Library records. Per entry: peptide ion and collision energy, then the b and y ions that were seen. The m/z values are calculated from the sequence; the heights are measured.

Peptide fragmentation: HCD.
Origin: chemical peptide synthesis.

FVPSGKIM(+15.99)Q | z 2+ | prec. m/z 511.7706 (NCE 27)
147.076 30 y1
247.144 80 b2
388.702 999 y7(2+)
592.312 50 y5
679.344 90 y6
776.397 330 y7

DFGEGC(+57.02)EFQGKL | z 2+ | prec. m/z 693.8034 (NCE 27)
132.102 50 y1
260.197 160 y2
263.103 679 b2
317.218 779 y3
320.124 539 b3
445.277 310 y4
449.167 190 b4
469.724 40 y8(2+)
506.188 60 b5
534.245 20 y9(2+)
562.756 200 y10(2+)
592.345 290 y5
636.290 70 y11(2+)
666.219 50 b6
721.388 190 y6
795.261 100 b7
881.419 200 y7
938.440 999 y8
942.330 100 b8
1067.483 190 y9
1070.388 90 b9
1124.504 789 y10
1127.410 30 b10

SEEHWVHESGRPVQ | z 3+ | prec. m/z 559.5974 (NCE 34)
147.076 210 y1
217.082 440 b2
246.145 10 y2
343.198 130 y3
346.124 30 b3
453.199 440 b7(2+)
455.230 490 y8(2+)
483.183 220 b4
499.299 10 y4
504.765 90 y9(2+)
517.720 110 b8(2+)
556.320 220 y5
561.236 10 b9(2+)
597.804 230 y10(2+)
643.352 999 y6
666.334 310 y11(2+)
667.797 20 b11(2+)
669.263 280 b5
716.324 20 b12(2+)
730.855 210 y12(2+)
765.858 30 b13(2+)
768.331 320 b6
772.395 979 y7
795.376 50 y13(2+)
905.390 40 b7
909.454 500 y8
1008.522 290 y9
1194.601 120 y10

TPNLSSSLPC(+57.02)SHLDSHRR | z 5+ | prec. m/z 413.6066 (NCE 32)
175.119 360 y1
199.108 250 b2
234.643 10 y3(2+)
278.159 450 y4(2+)
313.151 180 b3
335.673 60 y5(2+)
389.853 50 y9(3+)
392.215 90 y6(2+)
422.204 989 y10(3+)
426.235 270 b4
460.744 160 y7(2+)
504.260 539 y8(2+)
513.267 90 b5
555.311 180 y4
584.275 999 y9(2+)
632.802 729 y10(2+)
670.338 60 y5
687.331 50 b7
689.344 60 y11(2+)
783.422 10 y6

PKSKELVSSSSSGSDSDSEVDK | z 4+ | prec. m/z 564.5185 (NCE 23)
147.113 64 y1
226.155 32 b2
262.140 113 y2
289.145 32 y5(2+)
342.208 16 b6(2+)
346.659 16 y6(2+)
361.208 81 y3
390.175 97 y7(2+)
391.742 97 b7(2+)
435.258 32 b8(2+)
447.688 81 y8(2+)
454.568 48 b14(3+)
478.774 32 b9(2+)
490.251 81 y4
491.204 48 y9(2+)
492.911 81 b15(3+)
519.715 32 y10(2+)
521.921 97 b16(3+)
560.264 999 b17(3+)
563.231 32 y11(2+)
565.806 145 b11(2+)
577.283 338 y5
589.274 16 b18(3+)
609.322 177 b12(2+)
637.833 387 b13(2+)
681.349 210 b14(2+)
692.310 322 y6
738.862 290 b15(2+)
779.342 290 y7
782.477 32 b7
839.892 32 b17(2+)
894.369 161 y8
947.929 32 b19(2+)
981.401 32 y9

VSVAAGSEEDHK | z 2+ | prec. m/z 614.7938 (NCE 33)
147.113 40 y1
187.108 430 b2
284.172 400 y2
286.176 160 b3
357.213 130 b4
399.199 90 y3
401.172 30 y7(2+)
428.250 30 b5
436.691 150 y8(2+)
472.209 200 y9(2+)
521.744 180 y10(2+)
528.241 90 y4
565.260 90 y11(2+)
657.284 60 y5
744.316 180 y6
801.337 889 y7
872.374 969 y8
943.412 999 y9
1042.480 210 y10
1129.512 110 y11

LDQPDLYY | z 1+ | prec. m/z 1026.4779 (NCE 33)
182.081 40 y1
229.118 509 b2
345.145 370 y2
357.177 999 b3
454.230 120 b4
458.229 80 y3
569.257 490 b5
670.308 709 y5
682.341 260 b6
845.404 100 b7

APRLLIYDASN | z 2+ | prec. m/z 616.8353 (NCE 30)
133.061 809 y1
169.097 90 b2
220.093 829 y2
291.130 110 y3
325.198 80 b3
406.157 50 y4
414.261 50 b7(2+)
438.282 50 b4
471.774 450 b8(2+)
507.293 100 b9(2+)
550.809 80 b10(2+)
551.366 250 b5
569.220 80 y5
664.450 829 b6
827.514 410 b7
942.541 999 b8
1013.578 619 b9
1100.610 370 b10

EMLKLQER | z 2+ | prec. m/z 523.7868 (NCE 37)
175.119 230 y1
261.090 270 b2
304.162 80 y2
337.203 200 y5(2+)
374.174 10 b3
393.745 100 y6(2+)
432.220 340 y3
459.265 60 y7(2+)
545.304 999 y4
673.399 689 y5
786.483 440 y6
917.524 30 y7

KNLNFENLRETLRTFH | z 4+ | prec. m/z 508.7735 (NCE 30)
156.077 625 y1
429.570 250 y10(3+)
521.607 250 y12(3+)
559.622 375 y13(3+)
597.316 625 y14(3+)
617.341 250 b5
626.339 375 b15(3+)
635.331 625 y15(3+)
643.852 250 y10(2+)
708.373 250 y11(2+)
781.907 625 y12(2+)
838.929 999 y13(2+)

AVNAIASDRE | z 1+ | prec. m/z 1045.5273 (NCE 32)
171.113 40 b2
285.156 450 b3
304.162 999 y2
356.193 959 b4
419.188 50 y3
469.277 210 b5
506.221 70 y4
540.314 90 b6
577.258 90 y5
627.346 20 b7
690.342 40 y6
761.379 90 y7
875.422 30 y8
898.474 170 b9

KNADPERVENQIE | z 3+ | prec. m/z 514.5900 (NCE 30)
148.060 400 y1
261.145 100 y2
314.182 10 b3
406.206 20 b7(2+)
429.209 150 b4
455.741 30 b8(2+)
520.262 120 b9(2+)
577.283 290 b10(2+)
641.313 999 b11(2+)
697.855 130 b12(2+)
1153.560 20 b10

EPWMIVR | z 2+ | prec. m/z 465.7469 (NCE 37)
175.119 649 y1
227.103 20 b2
274.187 519 y2
387.271 709 y3
401.226 20 y6(2+)
518.312 999 y4
704.391 859 y5
801.444 20 y6

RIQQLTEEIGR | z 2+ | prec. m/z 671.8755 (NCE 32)
175.119 519 y1
232.140 100 y2
270.192 30 b2
345.224 789 y3
398.251 50 b3
474.267 320 y4
526.310 90 b4
603.310 30 y5
639.394 130 b5
704.357 120 y6
740.441 90 b6
817.441 150 y7
869.484 400 b7
945.500 230 y8
998.527 999 b8
1073.559 210 y9
1111.611 180 b9
1168.632 200 b10
1186.643 290 y10